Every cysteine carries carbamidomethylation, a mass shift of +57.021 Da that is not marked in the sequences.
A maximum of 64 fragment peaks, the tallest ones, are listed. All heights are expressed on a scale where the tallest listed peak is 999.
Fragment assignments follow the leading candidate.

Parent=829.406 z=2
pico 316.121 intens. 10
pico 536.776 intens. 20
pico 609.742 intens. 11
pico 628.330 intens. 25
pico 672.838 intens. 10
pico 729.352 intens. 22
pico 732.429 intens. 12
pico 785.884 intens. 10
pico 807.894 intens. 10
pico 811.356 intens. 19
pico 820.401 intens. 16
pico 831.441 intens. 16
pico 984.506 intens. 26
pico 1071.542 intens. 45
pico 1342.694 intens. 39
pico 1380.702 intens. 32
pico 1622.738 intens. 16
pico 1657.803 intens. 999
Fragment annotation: 732.429 -> y6, 984.506 -> y8 +HD, 1071.542 -> y9 +S, 628.330 -> y11++ +AL, 1342.694 -> y12 +S, 729.352 -> y13++ +D, 811.356 -> b8, 820.401 -> precursor-H2O++, 1657.803 -> precursor
Peptide candidates: {"AEDSALSHDLETLTR": "very strong"}
PTMs: none | Molecular formula: C68H112N20O28 | Monoisotopic mass: 1656.7955 Da | Explained intensity: 90% | Cleavages seen: 7 of 14 | Precursor neutral mass: 1656.797 Da | Order taken from the database: A1-E2, A5-L6, L10-R15

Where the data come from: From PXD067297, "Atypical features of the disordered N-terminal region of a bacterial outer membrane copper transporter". Taxon: Caulobacter vibrioides NA1000. Experimental condition: strain: NA1000; medium: PYE. Proteins were digested with trypsin. Instrument of acquisition: timsTOF Pro.